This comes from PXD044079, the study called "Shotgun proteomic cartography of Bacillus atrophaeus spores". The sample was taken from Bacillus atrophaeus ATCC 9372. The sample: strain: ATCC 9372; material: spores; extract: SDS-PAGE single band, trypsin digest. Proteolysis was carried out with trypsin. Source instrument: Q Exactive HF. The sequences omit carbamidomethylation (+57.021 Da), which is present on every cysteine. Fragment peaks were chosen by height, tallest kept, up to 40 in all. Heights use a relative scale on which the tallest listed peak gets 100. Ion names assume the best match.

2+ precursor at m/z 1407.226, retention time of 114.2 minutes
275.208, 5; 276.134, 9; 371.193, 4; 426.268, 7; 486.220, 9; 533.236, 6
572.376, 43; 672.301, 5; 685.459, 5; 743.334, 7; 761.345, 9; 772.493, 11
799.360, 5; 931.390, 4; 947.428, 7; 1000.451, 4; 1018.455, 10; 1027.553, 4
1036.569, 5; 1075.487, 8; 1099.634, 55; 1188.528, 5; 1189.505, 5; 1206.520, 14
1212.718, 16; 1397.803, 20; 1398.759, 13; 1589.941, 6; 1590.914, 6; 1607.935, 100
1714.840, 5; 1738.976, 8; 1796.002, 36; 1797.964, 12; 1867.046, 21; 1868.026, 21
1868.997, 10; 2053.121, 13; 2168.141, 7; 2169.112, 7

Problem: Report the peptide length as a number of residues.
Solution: Number of residues: 26.

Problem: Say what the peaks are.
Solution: {"275.208": "y2 +KK", "572.376": "y5 +PSL", "685.459": "y6 +L", "772.493": "y7 +S", "1099.634": "y10 +PTE", "1212.718": "y11 +L", "1397.803": "y13 +GQ", "1607.935": "y15 +PL", "1738.976": "y16 +M", "1796.002": "y17 +G", "1867.046": "y18 +A", "2053.121": "y19 +W", "2168.141": "y20 +D", "276.134": "b2 +FQ", "533.236": "b5 +AGE", "761.345": "b7 +LD", "947.428": "b8 +W", "1018.455": "b9 +A", "1075.487": "b10 +G", "1206.520": "b11 +M", "1714.840": "b16", "1589.941": "y15-H2O", "1590.914": "y15-NH3", "743.334": "b7-H2O", "1000.451": "b9-H2O", "1188.528": "b11-H2O", "1189.505": "b11-NH3", "371.193": "int AGEL", "426.268": "int PSLK"}

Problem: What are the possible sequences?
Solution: FQAGELDWAGMPLGQLPTESLPSLKK
Match confidence: firm, 99%

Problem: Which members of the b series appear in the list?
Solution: b2, b5, b7, b8, b9, b10, b11 and b16.